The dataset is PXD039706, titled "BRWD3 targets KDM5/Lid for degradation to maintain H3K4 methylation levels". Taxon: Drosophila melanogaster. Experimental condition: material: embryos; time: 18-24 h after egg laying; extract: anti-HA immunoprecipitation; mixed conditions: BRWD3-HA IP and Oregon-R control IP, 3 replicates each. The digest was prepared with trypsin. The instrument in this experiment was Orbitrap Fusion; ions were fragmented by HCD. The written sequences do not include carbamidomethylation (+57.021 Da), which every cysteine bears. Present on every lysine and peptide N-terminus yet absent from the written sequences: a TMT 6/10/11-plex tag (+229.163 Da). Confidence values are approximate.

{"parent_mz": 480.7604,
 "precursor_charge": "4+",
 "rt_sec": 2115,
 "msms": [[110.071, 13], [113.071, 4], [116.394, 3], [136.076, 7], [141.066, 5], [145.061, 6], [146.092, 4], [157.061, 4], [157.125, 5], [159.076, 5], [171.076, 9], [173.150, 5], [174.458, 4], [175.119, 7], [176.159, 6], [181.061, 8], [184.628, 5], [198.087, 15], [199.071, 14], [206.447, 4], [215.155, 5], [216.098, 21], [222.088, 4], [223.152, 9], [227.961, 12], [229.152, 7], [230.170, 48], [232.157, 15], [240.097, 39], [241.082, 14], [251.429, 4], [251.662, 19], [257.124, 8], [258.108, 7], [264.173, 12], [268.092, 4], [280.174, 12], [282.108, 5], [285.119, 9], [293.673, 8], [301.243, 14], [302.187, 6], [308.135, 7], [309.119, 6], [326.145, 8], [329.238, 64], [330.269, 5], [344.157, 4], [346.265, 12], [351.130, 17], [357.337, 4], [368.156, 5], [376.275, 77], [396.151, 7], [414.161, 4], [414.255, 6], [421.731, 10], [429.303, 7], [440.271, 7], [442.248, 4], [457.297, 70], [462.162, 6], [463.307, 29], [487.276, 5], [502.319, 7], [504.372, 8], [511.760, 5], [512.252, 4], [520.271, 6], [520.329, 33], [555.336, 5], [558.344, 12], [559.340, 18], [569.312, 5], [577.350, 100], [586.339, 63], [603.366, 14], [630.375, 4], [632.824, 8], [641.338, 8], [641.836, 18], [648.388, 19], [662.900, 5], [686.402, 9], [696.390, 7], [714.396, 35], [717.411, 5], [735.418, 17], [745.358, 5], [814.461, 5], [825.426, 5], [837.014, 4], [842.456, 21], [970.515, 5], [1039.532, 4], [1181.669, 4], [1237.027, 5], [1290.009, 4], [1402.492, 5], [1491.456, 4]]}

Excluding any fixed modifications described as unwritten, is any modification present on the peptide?
No.

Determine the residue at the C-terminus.
Lysine (K).

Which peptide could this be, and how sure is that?
VQEQQQSQSAGGSK
Certainty: 99%

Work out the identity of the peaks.
577.350 (y4); 376.275 (y1); 457.297 (b2); 329.238 (b1); 586.339 (b3); 230.170 (whole tag); 240.097 (internal QE-H2O); 714.396 (b4); 520.329 (y3); 463.307 (y2); 216.098 (internal QS); 842.456 (b5); 648.388 (y5); 251.662 (y3-H2O 2+); 559.340 (y4-H2O); 735.418 (y6); 232.157 (y2 2+); 198.087 (internal QS-H2O); 301.243 (a1); 558.344 (a3); 280.174 (y4-H2O 2+); 223.152 (y2-H2O 2+); 686.402 (a4); 257.124 (internal QQ); 326.145 (internal QQS-H2O); 502.319 (y3-H2O); 440.271 (b2-NH3); 258.108 (internal QE); 429.303 (a2); 696.390 (b4-H2O); 145.061 (internal GS); 814.461 (a5); 569.312 (b3-NH3); 825.426 (b5-NH3); 717.411 (y6-H2O); 159.076 (internal SA); 970.515 (b6); 141.066 (internal SA-H2O); 344.157 (internal QQS); 1039.532 (b7-H2O); 630.375 (y5-H2O)